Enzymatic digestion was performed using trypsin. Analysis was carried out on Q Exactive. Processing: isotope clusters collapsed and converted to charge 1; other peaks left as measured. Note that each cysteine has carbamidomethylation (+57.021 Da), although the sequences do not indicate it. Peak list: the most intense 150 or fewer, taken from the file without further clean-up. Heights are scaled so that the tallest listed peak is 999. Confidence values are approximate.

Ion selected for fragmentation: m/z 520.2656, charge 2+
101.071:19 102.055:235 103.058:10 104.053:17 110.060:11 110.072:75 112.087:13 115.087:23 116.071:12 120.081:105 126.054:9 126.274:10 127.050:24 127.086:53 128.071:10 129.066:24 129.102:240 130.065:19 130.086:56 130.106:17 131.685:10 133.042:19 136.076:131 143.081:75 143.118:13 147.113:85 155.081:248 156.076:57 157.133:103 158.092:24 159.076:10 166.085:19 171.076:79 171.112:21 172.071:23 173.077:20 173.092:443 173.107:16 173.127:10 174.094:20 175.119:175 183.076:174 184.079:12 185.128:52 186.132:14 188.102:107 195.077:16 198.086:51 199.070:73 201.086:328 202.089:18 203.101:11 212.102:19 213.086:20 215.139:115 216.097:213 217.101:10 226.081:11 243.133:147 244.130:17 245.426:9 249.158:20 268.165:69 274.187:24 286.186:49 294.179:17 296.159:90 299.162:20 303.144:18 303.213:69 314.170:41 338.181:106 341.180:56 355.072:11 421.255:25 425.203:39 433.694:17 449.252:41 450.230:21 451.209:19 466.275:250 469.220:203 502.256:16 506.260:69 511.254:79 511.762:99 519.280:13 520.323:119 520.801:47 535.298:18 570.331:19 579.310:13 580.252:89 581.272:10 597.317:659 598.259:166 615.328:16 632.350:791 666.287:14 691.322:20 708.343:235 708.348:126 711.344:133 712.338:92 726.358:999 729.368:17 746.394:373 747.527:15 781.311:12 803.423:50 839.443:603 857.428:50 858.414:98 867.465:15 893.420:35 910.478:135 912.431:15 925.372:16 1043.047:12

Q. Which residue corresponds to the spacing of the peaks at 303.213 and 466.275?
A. The step is 163.062; tyrosine (Y) has residue mass 163.063 and matches it.

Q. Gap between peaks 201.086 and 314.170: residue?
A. The gap equals 113.084 and corresponds to leucine or isoleucine (L/I), which has a residue mass of 113.084.

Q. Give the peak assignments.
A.
147.113 y1 +K
303.213 y2 +R
466.275 y3 +Y
597.317 y4 +M
299.162 y4^2+
726.358 y5 +E
839.443 y6 +L
910.478 y7 +A
201.086 b2 +EA
314.170 b3 +L
893.420 b7
129.102 y1-H2O
130.086 y1-NH3
286.186 y2-NH3
449.252 y3-NH3
579.310 y4-H2O
708.348 y5-H2O
183.076 b2-H2O
296.159 b3-H2O
425.203 b4-H2O
102.055 a1
173.092 a2
511.254 precursor-H2O^2+
157.133 internal AL-CO
185.128 internal AL
215.139 internal LE-CO
243.133 internal LE
451.209 internal MYR
580.252 internal EMYR
104.053 Imm-M
112.087 Imm-R-NH3
136.076 Imm-Y
103.058 a1 isotope
130.106 y1-H2O isotope
174.094 a2 isotope
184.079 b2-H2O isotope
186.132 internal AL isotope
202.089 b2 isotope

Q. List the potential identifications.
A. EALEMYRK
How sure: very strong
Could also be: none

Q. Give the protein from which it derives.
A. Diacylglycerol kinase zeta (DGKZ, Q13574), residues 335 to 342.

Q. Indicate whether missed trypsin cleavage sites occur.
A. 1, C-terminal to R7.

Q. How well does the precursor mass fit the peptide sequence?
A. A theoretical m/z of 520.2657 puts the error at -0.2 ppm.

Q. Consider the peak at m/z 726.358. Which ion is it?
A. That's y5 at m/z 726.358, in other words the last 5 residues (EMYRK), charge 1+.